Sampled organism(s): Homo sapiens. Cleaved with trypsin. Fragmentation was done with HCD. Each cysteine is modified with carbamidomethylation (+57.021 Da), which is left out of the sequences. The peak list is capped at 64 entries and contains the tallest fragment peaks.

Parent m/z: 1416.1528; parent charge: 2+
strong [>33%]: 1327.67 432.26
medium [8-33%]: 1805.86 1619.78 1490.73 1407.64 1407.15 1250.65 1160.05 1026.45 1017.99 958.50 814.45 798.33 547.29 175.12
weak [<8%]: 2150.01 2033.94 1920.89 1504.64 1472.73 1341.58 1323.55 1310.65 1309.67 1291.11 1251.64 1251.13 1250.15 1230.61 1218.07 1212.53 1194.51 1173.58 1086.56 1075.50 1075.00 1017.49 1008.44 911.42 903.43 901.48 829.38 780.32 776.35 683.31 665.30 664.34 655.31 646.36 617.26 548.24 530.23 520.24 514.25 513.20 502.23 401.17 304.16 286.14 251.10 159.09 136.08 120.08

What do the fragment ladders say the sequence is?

The precursor sits at m/z 1416.1528 with charge 2+, so the neutral mass is 2830.291 Da.

y series, read from the C-terminus, starting from water plus a proton (19.018):
y1 175.12: +156.10 = R
y2 304.16: +129.04 = E
y3 432.26: +128.10 = K
y4 547.29: +115.03 = D
y5 646.36: +99.07 = V
y7 814.45: +168.09 = a gap, perhaps A + P
y8 901.48: +87.03 = S
y9 958.50: +57.02 = G
y10 1086.56: +128.06 = Q
y11 1173.58: +87.02 = S
y12 1230.61: +57.03 = G
y13 1327.67: +97.06 = P
y14 1490.73: +163.06 = Y
y15 1619.78: +129.05 = E
y16 1805.86: +186.08 = W
y17 1920.89: +115.03 = D
End of the y ladder to MH+: 910.41 = a stretch of undetermined residues

Series: b; read from: N-terminus; start: a proton (1.007):
b2 251.10: +250.09 = a gap, perhaps S + Y
b4 513.20: +262.10 = a gap, perhaps D + F, or M + M
b6 683.31: +170.11 = a gap, perhaps A + V, or G + L/I
b7 798.33: +115.02 = D
b8 911.42: +113.09 = L/I
b9 1026.45: +115.03 = D
b10 1212.53: +186.08 = W
b11 1341.58: +129.05 = E
b12 1504.64: +163.06 = Y

Result: [250.09][262.10][170.11]DLDWEYPGSQGS[168.09]VDKER, incomplete where a mass is shown. Each L may be isoleucine.

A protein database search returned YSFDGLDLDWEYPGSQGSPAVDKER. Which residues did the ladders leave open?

- YS: calculated 250.095, observed 250.09
- FD: calculated 262.095, observed 262.10
- GL: calculated 170.106, observed 170.11
- PA: calculated 168.090, observed 168.09
Total: 2830.272 Da calculated, 2830.291 Da from the precursor.

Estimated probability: 99%
Assigned peaks:
120.08,immonium F
136.08,immonium Y
159.09,immonium W
175.12,y1
251.10,b2
286.14,int DGL
304.16,y2
401.17,int DGLD
432.26,y3
513.20,b4
530.23,int DLDW
547.29,y4
646.36,y5
655.31,a6
664.34,y13++
665.30,b6-H2O
683.31,b6
780.32,b7-H2O
798.33,b7
814.45,y7
901.48,y8
903.43,y16++
911.42,b8
958.50,y9
1008.44,b9-H2O
1017.49,y18++
1017.99,y18++ 13C
1026.45,b9
1075.00,y19++
1075.50,y19++ 13C
1086.56,y10
1160.05,y21++
1173.58,y11
1194.51,b10-H2O
1212.53,b10
1230.61,y12
1291.11,y23++
1309.67,y13-H2O
1310.65,y13-NH3
1323.55,b11-H2O
1327.67,y13
1341.58,b11
1407.15,prec-H2O++
1407.64,prec-NH3++
1472.73,y14-H2O
1490.73,y14
1504.64,b12
1619.78,y15
1805.86,y16
1920.89,y17
2033.94,y18